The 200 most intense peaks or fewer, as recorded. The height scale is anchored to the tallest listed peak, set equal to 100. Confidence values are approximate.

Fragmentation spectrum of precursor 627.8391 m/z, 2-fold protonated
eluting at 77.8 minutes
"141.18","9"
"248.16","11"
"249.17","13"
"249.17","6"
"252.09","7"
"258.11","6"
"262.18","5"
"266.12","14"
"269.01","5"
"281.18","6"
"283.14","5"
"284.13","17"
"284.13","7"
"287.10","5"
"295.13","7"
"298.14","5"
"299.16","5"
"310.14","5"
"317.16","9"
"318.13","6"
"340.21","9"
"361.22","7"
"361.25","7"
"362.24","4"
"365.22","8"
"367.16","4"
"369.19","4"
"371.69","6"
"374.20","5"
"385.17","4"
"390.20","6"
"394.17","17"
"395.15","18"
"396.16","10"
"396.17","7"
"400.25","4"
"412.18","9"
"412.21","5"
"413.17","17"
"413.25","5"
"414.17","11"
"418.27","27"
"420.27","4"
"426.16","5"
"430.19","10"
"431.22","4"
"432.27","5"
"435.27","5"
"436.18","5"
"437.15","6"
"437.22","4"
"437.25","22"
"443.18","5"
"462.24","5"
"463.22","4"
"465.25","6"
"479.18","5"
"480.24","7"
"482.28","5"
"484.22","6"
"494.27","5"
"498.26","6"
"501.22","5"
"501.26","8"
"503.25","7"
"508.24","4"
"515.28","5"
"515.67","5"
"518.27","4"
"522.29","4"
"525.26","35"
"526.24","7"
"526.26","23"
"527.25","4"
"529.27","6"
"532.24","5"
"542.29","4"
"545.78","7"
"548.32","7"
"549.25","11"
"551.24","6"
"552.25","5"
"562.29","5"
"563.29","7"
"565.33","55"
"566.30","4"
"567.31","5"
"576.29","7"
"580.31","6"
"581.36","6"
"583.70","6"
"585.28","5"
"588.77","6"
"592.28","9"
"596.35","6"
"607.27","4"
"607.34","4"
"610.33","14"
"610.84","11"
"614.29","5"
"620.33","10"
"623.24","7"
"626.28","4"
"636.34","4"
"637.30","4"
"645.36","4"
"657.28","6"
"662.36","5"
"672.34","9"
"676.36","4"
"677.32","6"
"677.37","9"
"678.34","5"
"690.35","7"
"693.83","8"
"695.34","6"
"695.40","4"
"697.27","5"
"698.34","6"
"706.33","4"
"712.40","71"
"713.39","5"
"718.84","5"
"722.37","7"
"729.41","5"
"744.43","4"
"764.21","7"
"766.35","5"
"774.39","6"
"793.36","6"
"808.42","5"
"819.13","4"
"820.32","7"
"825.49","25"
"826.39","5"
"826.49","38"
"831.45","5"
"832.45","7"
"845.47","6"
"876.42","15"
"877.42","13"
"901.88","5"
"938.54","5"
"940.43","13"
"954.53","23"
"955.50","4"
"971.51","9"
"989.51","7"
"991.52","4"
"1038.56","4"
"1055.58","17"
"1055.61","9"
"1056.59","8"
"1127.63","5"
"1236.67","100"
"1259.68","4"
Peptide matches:
1. QATELFFGITK (prob. 99%)
Monoisotopic mass: 1253.6656 Da | Precursor mass error: -1.5 ppm | Share of listed intensity explained: 32% | Species: Schizosaccharomyces pombe | Observed mass: 1253.664 Da
Annotated peaks: 248.16 y2, 361.25 y3, 418.27 y4, 565.33 y5, 712.40 y6, 825.49 y7, 413.25 y7²⁺, 954.53 y8, 1055.58 y9, 430.19 b4, 690.35 b6, 400.25 y4-H2O, 548.32 y5-NH3, 1038.56 y9-NH3, 283.14 b3-H2O, 284.13 b3-NH3, 412.18 b4-H2O, 413.17 b4-NH3, 525.26 b5-H2O, 672.34 b6-H2O, 876.42 b8-H2O, 989.51 b9-H2O, 390.20 int(ELF), 465.25 int(LFFG), 526.26 b5-H2O isotope, 877.42 b8-H2O isotope, 1056.59 y9 isotope

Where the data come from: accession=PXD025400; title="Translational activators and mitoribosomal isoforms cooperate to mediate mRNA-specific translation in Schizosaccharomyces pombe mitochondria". The sample is from Schizosaccharomyces pombe 927. Conditions of this sample: material: mitochondria; extract: anti-cMyc immunoprecipitate. Peptides were generated by digestion with trypsin. The data come from timsTOF Pro.